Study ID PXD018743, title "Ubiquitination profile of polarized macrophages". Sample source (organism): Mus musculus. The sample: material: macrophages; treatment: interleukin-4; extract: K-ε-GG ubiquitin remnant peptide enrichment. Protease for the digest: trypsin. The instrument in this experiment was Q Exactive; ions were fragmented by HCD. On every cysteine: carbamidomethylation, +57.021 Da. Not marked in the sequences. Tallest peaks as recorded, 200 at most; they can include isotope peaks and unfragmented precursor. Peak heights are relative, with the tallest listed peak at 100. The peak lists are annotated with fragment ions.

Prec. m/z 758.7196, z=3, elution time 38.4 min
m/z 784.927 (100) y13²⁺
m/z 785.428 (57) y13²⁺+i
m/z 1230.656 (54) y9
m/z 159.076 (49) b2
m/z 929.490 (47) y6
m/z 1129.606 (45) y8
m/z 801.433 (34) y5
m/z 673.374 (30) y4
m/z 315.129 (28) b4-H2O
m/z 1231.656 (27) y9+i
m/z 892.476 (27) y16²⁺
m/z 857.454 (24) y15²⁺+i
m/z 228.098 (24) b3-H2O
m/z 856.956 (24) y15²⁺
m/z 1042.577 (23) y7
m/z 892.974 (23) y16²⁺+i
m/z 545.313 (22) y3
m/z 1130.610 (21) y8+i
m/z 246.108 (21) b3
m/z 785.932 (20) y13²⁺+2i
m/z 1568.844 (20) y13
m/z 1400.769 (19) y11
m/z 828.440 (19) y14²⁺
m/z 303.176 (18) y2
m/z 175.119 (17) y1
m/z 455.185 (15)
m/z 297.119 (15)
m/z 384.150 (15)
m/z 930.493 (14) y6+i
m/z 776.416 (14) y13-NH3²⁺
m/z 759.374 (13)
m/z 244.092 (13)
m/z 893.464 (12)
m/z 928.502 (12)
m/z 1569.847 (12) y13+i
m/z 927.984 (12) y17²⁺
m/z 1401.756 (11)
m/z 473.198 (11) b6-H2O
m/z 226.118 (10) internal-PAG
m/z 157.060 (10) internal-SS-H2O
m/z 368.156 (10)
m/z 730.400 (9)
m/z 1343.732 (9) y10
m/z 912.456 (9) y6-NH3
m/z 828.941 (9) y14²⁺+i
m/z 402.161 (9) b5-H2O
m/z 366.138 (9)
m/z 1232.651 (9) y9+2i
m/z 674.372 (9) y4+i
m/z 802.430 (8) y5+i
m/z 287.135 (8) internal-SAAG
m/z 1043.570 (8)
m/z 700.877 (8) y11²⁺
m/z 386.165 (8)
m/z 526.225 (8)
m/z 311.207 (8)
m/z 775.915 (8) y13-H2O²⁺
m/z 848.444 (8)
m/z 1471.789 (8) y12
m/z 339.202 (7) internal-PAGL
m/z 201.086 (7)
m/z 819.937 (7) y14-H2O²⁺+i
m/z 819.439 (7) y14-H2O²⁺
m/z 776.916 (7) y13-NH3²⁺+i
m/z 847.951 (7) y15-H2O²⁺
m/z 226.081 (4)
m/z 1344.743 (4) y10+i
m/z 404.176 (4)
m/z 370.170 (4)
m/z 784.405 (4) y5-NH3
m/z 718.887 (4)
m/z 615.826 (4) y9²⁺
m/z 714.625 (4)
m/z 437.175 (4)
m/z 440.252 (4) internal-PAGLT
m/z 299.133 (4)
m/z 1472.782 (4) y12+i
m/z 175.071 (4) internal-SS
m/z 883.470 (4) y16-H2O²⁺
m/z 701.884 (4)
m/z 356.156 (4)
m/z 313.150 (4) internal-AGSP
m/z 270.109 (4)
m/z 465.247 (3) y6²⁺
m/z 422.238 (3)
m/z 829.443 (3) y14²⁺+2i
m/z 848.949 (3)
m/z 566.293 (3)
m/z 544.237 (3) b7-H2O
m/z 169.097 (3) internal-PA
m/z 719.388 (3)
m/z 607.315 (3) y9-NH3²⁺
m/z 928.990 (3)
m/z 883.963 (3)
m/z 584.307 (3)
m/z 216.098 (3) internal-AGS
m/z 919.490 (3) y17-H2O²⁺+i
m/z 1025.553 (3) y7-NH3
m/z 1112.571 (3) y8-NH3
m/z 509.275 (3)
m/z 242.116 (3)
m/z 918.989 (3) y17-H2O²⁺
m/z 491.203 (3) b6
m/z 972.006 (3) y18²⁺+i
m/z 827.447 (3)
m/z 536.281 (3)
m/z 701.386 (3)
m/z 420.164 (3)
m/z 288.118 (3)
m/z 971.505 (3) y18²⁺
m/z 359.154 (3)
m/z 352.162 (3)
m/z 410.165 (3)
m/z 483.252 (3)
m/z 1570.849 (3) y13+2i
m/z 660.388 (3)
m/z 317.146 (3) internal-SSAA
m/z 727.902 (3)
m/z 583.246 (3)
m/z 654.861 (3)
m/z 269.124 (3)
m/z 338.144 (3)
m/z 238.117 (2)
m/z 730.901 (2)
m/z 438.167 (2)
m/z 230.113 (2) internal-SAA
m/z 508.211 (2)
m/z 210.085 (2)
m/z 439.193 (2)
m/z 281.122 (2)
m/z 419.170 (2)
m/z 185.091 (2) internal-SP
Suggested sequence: SASSSAAGSPAGLTSLQQQK(+114.04)QR (confidence 99%)
Molecular formula: C91H156N32O36
Monoisotopic mass: 2273.1360 Da
Precursor error: +0.4 ppm
Intensity explained: 78%
Backbone bonds with an ion: 20 of 21
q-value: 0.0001
Residues whose order the peaks leave open: S1-A2